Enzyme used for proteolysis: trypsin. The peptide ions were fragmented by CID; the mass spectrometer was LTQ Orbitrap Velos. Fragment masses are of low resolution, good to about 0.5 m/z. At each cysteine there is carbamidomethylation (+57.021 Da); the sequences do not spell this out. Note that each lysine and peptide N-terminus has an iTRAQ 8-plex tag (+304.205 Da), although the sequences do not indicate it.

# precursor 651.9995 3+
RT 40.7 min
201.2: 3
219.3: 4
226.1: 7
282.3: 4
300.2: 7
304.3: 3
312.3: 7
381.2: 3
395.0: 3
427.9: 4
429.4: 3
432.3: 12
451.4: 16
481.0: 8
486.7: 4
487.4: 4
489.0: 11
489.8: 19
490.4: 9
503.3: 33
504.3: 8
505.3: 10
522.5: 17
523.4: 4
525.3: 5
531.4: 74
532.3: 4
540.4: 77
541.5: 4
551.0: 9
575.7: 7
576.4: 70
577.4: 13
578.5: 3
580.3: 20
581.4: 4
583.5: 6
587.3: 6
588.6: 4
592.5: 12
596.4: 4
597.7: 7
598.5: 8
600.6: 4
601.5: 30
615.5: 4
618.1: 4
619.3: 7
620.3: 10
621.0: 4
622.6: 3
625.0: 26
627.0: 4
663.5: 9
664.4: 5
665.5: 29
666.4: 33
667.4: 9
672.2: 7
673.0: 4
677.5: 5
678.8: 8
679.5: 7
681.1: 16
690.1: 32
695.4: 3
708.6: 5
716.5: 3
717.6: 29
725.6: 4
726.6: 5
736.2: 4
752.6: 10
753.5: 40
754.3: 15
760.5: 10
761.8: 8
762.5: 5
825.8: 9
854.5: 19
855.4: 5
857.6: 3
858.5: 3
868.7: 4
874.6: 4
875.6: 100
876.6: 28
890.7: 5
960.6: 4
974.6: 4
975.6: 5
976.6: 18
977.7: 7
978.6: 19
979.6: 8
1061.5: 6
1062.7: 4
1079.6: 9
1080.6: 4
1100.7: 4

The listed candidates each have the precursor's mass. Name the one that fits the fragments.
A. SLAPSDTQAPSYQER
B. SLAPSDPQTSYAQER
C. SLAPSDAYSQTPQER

Candidate B. For the b and y ions, the match counts are 15 for A, 18 for B and 13 for C.

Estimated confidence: confident
Labelled peaks: 304.3 y2; 427.9 y7++; 432.3 y3; 503.3 y4; 504.3 y4 13C; 505.3 b2; 531.4 y9-H2O++; 540.4 y9++; 551.0 b8++; 576.4 b3; 577.4 b3 13C; 592.5 b9-H2O++; 601.5 b9++; 666.4 y5; 667.4 y5 13C; 681.1 y12-H2O++; 690.1 y12++; 717.6 b11-H2O++; 725.6 y13++; 753.5 y6; 754.3 y6 13C; 760.5 b5; 854.5 y7; 855.4 y7 13C; 857.6 b6-H2O; 875.6 b6; 876.6 b6 13C; 1079.6 y9; 1080.6 y9 13C; 1100.7 b8